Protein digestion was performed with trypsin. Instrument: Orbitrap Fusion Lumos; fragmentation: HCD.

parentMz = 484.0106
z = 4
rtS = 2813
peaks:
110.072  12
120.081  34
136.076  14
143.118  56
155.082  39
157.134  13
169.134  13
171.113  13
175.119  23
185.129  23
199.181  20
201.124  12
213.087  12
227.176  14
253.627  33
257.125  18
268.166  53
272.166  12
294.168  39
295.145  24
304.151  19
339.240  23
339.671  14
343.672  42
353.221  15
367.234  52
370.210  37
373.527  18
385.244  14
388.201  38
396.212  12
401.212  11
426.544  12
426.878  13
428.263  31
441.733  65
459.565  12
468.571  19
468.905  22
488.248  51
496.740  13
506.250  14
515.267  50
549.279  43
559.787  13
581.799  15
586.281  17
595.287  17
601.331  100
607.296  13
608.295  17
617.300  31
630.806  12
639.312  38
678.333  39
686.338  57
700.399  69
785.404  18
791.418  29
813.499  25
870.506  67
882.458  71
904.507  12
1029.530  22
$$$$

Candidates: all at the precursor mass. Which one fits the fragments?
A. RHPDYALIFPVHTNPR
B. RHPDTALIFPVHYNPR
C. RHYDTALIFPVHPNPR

Option B. Looking at matched b and y ions, we get 4 for A, 19 for B and 2 for C.

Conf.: 99%
Annotated peaks:
- 175.119: y1
- 549.279: y4
- 686.338: y5
- 343.672: y5^2
- 785.404: y6
- 882.458: y7
- 441.733: y7^2
- 1029.530: y8
- 515.267: y8^2
- 294.168: b2
- 506.250: b4
- 253.627: b4^2
- 607.296: b5
- 304.151: b5^2
- 678.333: b6
- 339.671: b6^2
- 791.418: b7
- 396.212: b7^2
- 904.507: b8
- 295.145: b5-18^2
- 110.072: immonium H
- 120.081: immonium F
- 136.076: immonium Y